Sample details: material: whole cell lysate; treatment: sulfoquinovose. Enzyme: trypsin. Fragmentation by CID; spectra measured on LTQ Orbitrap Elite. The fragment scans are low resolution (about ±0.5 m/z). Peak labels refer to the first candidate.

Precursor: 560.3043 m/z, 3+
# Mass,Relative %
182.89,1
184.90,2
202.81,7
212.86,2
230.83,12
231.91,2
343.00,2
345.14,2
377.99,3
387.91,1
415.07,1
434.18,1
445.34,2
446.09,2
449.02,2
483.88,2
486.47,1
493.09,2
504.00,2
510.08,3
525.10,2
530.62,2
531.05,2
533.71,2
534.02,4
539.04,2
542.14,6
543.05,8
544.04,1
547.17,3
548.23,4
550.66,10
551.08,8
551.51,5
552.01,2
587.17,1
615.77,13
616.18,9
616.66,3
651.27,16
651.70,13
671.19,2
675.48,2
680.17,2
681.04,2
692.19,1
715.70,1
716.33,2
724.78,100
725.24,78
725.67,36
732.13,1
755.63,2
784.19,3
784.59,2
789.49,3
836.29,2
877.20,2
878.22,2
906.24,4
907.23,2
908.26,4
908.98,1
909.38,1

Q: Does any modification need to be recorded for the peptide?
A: No modification to report.

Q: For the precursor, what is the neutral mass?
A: That works out to 1677.891 Da: (m/z − 1.00728) × 3.

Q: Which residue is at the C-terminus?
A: Lysine [K].

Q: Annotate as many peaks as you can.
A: 230.83 (b2); 377.99 (b3); 510.08 (b9^2+); 547.17 (y5); 615.77 (y11^2+); 651.27 (y12^2+); 724.78 (y13^2+)

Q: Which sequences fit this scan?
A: TEFAGLRDELIISSK [0.99]

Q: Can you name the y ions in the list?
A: y5, y11, y12 and y13.

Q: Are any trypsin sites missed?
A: Yes, 1: after R7.